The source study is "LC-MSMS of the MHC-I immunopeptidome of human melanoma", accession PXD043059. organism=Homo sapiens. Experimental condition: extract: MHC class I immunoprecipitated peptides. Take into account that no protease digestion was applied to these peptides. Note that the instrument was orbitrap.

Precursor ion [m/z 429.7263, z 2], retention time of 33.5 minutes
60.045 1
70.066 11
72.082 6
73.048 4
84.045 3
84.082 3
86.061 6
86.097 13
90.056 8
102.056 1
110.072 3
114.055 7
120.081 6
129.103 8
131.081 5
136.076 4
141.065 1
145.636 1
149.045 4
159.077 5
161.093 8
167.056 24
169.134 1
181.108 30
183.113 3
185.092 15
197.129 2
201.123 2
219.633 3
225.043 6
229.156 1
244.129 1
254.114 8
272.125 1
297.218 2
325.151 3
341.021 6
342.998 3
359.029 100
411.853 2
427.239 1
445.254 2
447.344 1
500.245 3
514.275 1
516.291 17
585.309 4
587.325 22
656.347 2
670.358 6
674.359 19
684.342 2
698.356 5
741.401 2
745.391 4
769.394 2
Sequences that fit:
  (+42.01)-AASAARGAAA - firm
PTMs: acetylation on the N-terminus | Elemental formula: C34H59N13O13 | Intensity explained: 32% | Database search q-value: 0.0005 | Taxon: Homo sapiens | Order not shown by the fragments: R6-A8
Fragment assignments: 60.045 = immonium S, 86.061 = a1, 90.056 = y1, 114.055 = b1, 161.093 = y2, 185.092 = b2, 244.129 = a3, 254.114 = b3-H2O, 272.125 = b3, 325.151 = b4-H2O, 445.254 = y5, 516.291 = y6, 587.325 = y7, 656.347 = y8-H2O, 674.359 = y8, 698.356 = b8, 741.401 = a9, 745.391 = y9, 769.394 = b9